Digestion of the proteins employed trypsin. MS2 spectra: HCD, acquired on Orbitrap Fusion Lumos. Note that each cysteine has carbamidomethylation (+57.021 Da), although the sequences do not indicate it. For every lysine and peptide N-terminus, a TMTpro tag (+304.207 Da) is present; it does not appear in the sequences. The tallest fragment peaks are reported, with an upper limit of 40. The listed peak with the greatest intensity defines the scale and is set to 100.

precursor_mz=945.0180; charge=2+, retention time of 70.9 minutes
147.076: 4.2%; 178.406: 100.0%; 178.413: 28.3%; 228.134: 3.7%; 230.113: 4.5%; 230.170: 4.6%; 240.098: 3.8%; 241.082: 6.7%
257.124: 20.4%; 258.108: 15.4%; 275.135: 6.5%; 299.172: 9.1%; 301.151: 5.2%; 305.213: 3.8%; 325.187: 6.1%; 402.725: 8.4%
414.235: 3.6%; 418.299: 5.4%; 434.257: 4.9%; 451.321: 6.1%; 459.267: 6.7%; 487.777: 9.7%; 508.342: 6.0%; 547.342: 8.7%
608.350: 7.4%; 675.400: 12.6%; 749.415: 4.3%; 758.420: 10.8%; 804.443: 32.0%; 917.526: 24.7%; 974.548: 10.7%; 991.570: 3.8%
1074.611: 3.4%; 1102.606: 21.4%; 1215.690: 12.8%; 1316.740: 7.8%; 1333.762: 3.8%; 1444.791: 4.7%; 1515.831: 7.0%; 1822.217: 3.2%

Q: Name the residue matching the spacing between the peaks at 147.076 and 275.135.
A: Gap 128.059: glutamine (Q), residue mass 128.059.

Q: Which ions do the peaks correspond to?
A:
| m/z | ion |
|---|---|
| 147.08 | y1 |
| 275.14 | y2 |
| 434.26 | b1 |
| 547.34 | b2 |
| 675.40 | b3 |
| 804.44 | b4 |
| 917.53 | b5 |
| 974.55 | b6 |
| 1102.61 | b7 |
| 1215.69 | b8 |
| 1316.74 | b9 |
| 1444.79 | b10 |
| 1515.83 | b11 |
| 257.12 | y2-H2O |
| 258.11 | y2-NH3 |
| 1074.61 | a7 |
| 299.17 | internal LGQ |
| 301.15 | internal TQA |
| 414.24 | internal LTQA |
| 305.21 | tag ion |

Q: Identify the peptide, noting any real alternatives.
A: EIQELGQLTQAVQQ
ID confidence: 0.99

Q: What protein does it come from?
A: Vacuolar protein sorting-associated protein 16 homolog (VPS16, Q9H269), residues 369 to 382.

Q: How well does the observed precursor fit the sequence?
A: Since the calculated m/z is 945.0186, the error works out to -0.6 ppm.

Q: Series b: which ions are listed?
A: b1, b2, b3, b4, b5, b6, b7, b8, b9, b10 and b11.

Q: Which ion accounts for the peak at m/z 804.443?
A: m/z 804.443 represents b4, namely the first 4 residues (EIQE), charge 1+.